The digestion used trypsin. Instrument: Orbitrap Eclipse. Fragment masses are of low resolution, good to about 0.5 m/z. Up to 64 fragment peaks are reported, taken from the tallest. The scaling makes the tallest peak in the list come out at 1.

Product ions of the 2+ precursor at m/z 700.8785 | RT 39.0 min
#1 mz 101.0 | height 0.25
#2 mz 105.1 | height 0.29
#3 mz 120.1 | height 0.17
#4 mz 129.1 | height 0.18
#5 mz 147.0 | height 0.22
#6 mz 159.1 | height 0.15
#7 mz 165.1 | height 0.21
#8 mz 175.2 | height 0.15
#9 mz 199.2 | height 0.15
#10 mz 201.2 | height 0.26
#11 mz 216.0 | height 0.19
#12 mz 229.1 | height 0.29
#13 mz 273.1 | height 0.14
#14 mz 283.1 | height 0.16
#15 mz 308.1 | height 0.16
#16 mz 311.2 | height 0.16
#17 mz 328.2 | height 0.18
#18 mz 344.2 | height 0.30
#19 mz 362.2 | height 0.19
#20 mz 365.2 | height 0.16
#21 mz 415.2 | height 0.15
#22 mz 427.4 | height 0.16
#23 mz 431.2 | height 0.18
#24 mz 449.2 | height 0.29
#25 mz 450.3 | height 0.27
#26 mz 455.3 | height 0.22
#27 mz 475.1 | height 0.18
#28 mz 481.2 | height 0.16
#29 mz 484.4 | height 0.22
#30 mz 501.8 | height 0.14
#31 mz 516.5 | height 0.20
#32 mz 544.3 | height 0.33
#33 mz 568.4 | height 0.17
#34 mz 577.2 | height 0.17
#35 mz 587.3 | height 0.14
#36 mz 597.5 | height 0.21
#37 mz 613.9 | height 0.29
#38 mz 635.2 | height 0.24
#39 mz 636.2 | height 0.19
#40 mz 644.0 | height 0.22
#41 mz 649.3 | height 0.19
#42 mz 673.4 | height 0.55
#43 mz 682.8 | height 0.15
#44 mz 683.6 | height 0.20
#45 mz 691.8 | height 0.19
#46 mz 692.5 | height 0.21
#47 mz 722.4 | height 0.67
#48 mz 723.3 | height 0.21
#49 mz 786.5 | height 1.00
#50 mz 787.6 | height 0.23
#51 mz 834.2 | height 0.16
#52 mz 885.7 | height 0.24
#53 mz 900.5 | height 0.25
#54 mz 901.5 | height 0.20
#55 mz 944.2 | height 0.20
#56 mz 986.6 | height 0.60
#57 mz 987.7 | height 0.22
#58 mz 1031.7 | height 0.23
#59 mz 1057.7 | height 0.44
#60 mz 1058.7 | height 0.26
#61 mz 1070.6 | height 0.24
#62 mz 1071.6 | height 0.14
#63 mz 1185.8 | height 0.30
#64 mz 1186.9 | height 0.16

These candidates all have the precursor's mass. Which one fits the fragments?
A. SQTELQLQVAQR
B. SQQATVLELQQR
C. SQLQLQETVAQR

SQQATVLELQQR, labeled B. Matched b and y ions per candidate: 3 for A, 13 for B and 4 for C.

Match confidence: 99%
Assignments: 175.2 y1, 199.2 b2-NH3, 216.0 b2, 344.2 b3, 415.2 b4, 431.2 y3, 516.5 b5, 544.3 y4, 673.4 y5, 786.5 y6, 787.6 y6 isotope, 885.7 y7, 986.6 y8, 987.7 y8 isotope, 1057.7 y9, 1058.7 y9 isotope, 1185.8 y10, 1186.9 y10 isotope